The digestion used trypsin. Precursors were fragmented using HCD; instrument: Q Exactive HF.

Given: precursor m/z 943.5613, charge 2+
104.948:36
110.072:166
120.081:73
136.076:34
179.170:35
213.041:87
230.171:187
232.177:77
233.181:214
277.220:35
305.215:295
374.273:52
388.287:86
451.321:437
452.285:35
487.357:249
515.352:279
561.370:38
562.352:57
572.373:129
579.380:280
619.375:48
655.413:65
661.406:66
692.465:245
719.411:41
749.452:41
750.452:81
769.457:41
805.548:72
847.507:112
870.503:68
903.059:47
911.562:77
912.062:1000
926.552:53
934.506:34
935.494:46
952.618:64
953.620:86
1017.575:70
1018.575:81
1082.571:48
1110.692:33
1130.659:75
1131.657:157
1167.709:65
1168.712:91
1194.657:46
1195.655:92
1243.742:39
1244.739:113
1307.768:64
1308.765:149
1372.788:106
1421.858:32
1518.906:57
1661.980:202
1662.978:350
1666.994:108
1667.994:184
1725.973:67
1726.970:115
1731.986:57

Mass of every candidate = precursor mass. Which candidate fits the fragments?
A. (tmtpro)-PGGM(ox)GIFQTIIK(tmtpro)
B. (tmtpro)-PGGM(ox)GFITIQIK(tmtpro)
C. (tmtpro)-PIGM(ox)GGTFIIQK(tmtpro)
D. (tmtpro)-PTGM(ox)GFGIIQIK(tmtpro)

The answer is C.

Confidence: firm, 99%
Ions assigned:
- immonium F, 120.081
- tag ion, 305.215
- a1, 374.273
- y1, 451.321
- a2, 487.357
- b2, 515.352
- y2-H2O, 561.370
- y2-NH3, 562.352
- b3, 572.373
- y2, 579.380
- b4-CH4SO, 655.413
- y3, 692.465
- b4, 719.411
- b6-CH4SO, 769.457
- y4, 805.548
- b7-CH4SO, 870.503
- precursor-CH4SO²⁺, 911.562
- b7, 934.506
- y5, 952.618
- b8-CH4SO, 1017.575
- b8-CH4SO isotope, 1018.575
- y7, 1110.692
- b9-CH4SO, 1130.659
- y8, 1167.709
- y8 isotope, 1168.712
- b9, 1194.657
- b10-CH4SO, 1243.742
- y10-CH4SO, 1307.768